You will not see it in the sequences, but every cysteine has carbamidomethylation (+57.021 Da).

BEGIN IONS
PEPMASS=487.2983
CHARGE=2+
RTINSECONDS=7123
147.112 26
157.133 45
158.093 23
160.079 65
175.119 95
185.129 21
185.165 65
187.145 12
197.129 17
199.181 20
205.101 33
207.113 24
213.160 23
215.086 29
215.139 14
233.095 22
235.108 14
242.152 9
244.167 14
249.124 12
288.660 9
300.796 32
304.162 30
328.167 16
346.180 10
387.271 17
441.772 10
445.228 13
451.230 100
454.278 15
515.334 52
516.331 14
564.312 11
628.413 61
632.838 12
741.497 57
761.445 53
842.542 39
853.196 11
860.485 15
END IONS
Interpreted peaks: 158.093 (y1-NH3), 175.119 (y1), 205.101 (a2), 215.086 (b2-H2O), 233.095 (b2), 328.167 (b3-H2O), 346.180 (b3), 387.271 (y3), 515.334 (y4), 628.413 (y5), 741.497 (y6), 842.542 (y7)
Top hit: MTLLQLVR
Conf.: 0.99
PTMs: none
Bond coverage: 6 of 7
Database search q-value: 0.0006
From protein: NADH dehydrogenase [ubiquinone] 1 beta subcomplex subunit 1 (Ndufb1, P0DN35)
Taxon: Rattus norvegicus

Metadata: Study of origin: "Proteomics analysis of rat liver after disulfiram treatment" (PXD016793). Derived from Rattus norvegicus. Peptides were produced with trypsin as the protease. Fragmentation was carried out by HCD, with Q Exactive as the instrument.